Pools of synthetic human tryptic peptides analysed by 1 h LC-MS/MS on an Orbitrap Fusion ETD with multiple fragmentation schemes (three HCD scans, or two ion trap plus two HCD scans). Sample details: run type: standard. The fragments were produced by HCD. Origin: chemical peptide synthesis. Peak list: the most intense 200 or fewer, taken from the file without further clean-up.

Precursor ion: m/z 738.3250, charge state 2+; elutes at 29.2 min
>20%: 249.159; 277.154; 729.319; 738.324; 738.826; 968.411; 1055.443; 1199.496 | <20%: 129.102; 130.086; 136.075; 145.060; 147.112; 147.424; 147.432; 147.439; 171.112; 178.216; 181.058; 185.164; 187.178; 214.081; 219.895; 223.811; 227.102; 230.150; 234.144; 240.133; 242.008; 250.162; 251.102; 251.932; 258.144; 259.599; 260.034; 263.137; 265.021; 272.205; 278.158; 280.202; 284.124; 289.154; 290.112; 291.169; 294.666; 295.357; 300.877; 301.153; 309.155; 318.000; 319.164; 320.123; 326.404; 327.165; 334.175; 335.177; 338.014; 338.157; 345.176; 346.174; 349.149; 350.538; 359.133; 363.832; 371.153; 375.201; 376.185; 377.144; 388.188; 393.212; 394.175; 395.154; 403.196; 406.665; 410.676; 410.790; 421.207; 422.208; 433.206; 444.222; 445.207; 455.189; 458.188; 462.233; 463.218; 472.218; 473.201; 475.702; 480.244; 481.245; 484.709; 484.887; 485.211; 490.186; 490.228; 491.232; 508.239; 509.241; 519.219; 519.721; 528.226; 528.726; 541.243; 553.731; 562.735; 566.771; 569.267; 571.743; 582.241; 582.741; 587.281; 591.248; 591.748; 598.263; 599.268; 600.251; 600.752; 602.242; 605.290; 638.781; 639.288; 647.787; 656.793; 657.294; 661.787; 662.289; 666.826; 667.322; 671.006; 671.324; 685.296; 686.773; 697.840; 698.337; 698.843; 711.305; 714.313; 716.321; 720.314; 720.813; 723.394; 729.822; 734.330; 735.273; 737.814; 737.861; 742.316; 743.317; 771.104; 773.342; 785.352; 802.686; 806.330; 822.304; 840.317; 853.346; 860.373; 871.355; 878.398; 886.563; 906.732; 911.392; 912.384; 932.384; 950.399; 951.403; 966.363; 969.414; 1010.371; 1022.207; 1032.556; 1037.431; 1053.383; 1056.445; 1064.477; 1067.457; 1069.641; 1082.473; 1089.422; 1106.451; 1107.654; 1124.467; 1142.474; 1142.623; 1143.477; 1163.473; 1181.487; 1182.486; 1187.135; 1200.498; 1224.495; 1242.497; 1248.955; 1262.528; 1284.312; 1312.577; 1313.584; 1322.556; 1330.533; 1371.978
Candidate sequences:
* YLGSSPEGSGFC(cam)SK, 99%
Modified residues: carbamidomethylation on C12; Calculated monoisotopic mass: 1474.6398 Da; Explained intensity: 87%; Bond coverage: 13 of 13
Peak assignments:
* 147.112 = y(1)
* 234.144 = y(2)
* 394.175 = y(3)
* 541.243 = y(4)
* 598.263 = y(5)
* 685.296 = y(6)
* 742.316 = y(7)
* 871.355 = y(8)
* 968.411 = y(9)
* 484.709 = y(9)++
* 1055.443 = y(10)
* 528.226 = y(10)++
* 1142.474 = y(11)
* 571.743 = y(11)++
* 1199.496 = y(12)
* 600.251 = y(12)++
* 1312.577 = y(13)
* 656.793 = y(13)++
* 277.154 = b(2)
* 334.175 = b(3)
* 421.207 = b(4)
* 508.239 = b(5)
* 605.290 = b(6)
* 734.330 = b(7)
* 1082.473 = b(11)
* 1242.497 = b(12)
* 129.102 = y(1)-H2O
* 130.086 = y(1)-NH3
* 377.144 = y(3)-NH3
* 853.346 = y(8)-H2O
* 950.399 = y(9)-H2O
* 475.702 = y(9)-H2O++
* 1037.431 = y(10)-H2O
* 519.219 = y(10)-H2O++
* 1124.467 = y(11)-H2O
* 562.735 = y(11)-H2O++
* 1181.487 = y(12)-H2O
* 591.248 = y(12)-H2O++
* 647.787 = y(13)-H2O++
* 403.196 = b(4)-H2O
* 490.228 = b(5)-H2O
* 587.281 = b(6)-H2O
* 716.321 = b(7)-H2O
* 773.342 = b(8)-H2O
* 860.373 = b(9)-H2O
* 1224.495 = b(12)-H2O
* 249.159 = a(2)
* 393.212 = a(4)
* 480.244 = a(5)
* 729.319 = precursor-H2O++
* 738.324 = precursor++
* 145.060 = GS internal
* 171.112 = LG internal
* 227.102 = PE internal
* 240.133 = LGS-H2O internal
* 258.144 = LGS internal
* 284.124 = PEG internal
* 345.176 = LGSS internal
* 349.149 = GSGF internal
* 371.153 = SPEG internal
* 136.075 = Imm-Y
* 250.162 = a(2) 13C
* 278.158 = b(2) 13C
* 335.177 = b(3) 13C
* 422.208 = b(4) 13C
* 481.245 = a(5) 13C
* 485.211 = y(9)++ 13C
* 491.232 = b(5)-H2O 13C
* 509.241 = b(5) 13C
* 519.721 = y(10)-H2O++ 13C
* 528.726 = y(10)++ 13C
* 591.748 = y(12)-H2O++ 13C
* 599.268 = y(5) 13C
* 600.752 = y(12)++ 13C
* 657.294 = y(13)++ 13C
* 729.822 = precursor-H2O++ 13C
* 738.826 = precursor++ 13C
* 743.317 = y(7) 13C
* 951.403 = y(9)-H2O 13C
* 969.414 = y(9) 13C
* 1056.445 = y(10) 13C
* 1143.477 = y(11) 13C
* 1182.486 = y(12)-H2O 13C
* 1200.498 = y(12) 13C
* 1313.584 = y(13) 13C